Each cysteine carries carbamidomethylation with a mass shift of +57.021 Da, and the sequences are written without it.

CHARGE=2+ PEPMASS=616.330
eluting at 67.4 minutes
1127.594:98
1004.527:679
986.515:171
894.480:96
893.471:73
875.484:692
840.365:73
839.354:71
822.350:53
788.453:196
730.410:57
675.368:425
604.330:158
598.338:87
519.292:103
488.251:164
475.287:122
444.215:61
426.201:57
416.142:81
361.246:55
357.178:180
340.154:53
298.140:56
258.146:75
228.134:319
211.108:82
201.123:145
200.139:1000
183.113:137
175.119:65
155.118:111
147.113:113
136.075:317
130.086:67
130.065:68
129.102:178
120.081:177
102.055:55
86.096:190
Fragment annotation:
immonium L/I 86.096
immonium E 102.055
y1-H2O 129.102
y1-NH3 130.086
y1 147.113
int SL-H2O 183.113
a2 200.139
int SL 201.123
b2-NH3 211.108
b2 228.134
b3-NH3 340.154
b3 357.178
y3 361.246
b4-H2O 426.201
y4 475.287
y5 604.330
y6 675.368
y7 788.453
y8 875.484
y9-H2O 986.515
y9 1004.527
Hits:
1) NLESLAENTLK 99%
Modified residues: none
Theoretical neutral mass: 1230.6456 Da
Matched intensity: 73%
Organism: Pisum sativum

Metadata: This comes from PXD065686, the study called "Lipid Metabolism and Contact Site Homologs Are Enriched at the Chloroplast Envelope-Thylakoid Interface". In terms of species, the sample is from Lathyrus oleraceus. Conditions of this sample: material: chloroplast membrane fraction; extract: sucrose gradient membrane fraction, in-gel tryptic digest. The protein sample was treated with trypsin for digestion. For these measurements the instrument was Orbitrap Eclipse.